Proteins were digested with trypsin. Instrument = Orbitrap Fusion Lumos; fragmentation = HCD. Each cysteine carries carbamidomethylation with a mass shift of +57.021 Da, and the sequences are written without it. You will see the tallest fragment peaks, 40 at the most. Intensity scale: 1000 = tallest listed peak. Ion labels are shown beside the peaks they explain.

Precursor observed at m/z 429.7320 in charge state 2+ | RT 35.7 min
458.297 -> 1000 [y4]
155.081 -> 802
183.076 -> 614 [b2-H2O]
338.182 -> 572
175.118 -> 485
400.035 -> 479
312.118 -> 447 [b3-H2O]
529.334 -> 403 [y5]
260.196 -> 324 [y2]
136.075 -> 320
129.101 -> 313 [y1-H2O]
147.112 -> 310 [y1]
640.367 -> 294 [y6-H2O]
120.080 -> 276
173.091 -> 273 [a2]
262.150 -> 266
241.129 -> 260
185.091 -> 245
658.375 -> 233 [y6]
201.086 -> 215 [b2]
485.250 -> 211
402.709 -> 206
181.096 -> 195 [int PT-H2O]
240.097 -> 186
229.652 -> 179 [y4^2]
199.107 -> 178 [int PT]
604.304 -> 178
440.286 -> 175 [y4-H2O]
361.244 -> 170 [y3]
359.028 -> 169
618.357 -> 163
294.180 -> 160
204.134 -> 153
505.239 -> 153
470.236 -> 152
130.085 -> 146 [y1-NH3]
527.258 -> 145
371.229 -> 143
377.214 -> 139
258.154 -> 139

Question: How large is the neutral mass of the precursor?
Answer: 857.449 Da, the result of (m/z minus 1.00728) times 2.

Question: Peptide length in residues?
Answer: The peptide has 8 residues.

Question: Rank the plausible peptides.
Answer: EAEAPTLK
Reliability: 0.99

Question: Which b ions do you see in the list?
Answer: b2.